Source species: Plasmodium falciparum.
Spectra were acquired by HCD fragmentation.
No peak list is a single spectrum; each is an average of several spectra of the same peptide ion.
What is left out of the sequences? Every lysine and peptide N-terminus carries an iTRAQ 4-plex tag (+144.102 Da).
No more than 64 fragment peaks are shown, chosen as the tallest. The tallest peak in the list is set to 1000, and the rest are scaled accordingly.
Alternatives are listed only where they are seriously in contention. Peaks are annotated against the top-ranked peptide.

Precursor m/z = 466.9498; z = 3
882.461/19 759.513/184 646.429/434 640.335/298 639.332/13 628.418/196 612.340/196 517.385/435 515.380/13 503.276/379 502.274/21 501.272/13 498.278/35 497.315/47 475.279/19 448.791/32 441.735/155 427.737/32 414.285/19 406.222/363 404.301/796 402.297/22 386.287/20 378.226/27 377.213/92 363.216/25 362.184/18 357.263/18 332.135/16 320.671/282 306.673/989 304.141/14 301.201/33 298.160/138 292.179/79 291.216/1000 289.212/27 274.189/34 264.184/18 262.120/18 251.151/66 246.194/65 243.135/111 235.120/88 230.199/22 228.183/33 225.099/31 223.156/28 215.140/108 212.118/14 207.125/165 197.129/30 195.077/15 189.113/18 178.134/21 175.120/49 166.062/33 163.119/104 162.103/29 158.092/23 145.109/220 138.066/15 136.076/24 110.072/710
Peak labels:
  291.22 y1
  404.30 y2
  517.39 y3
  646.43 y4
  759.51 y5
  448.79 y6 2+
  497.32 y7 2+
  292.18 b1
  406.22 b2
  503.28 b3
  640.34 b4
  320.67 b4 2+
  377.21 b5 2+
  882.46 b6
  441.74 b6 2+
  498.28 b7 2+
  274.19 y1-NH3
  386.29 y2-H2O
  628.42 y4-H2O
  264.18 a1
  378.23 a2
  475.28 a3
  612.34 a4
  207.13 int PH-CO
  215.14 int LE-CO
  223.16 int HL-CO
  235.12 int PH
  243.14 int LE
  251.15 int HL
  110.07 immonium H
  145.11 tag ion
Proposed peptide: FNPHLEIIK [99%]
Modified residues: only the fixed ones | Molecular formula: C61[13C]6H107N15[15N]2O15 | Monoisotopic mass: 1397.8275 Da | Residues whose order the peaks leave open: none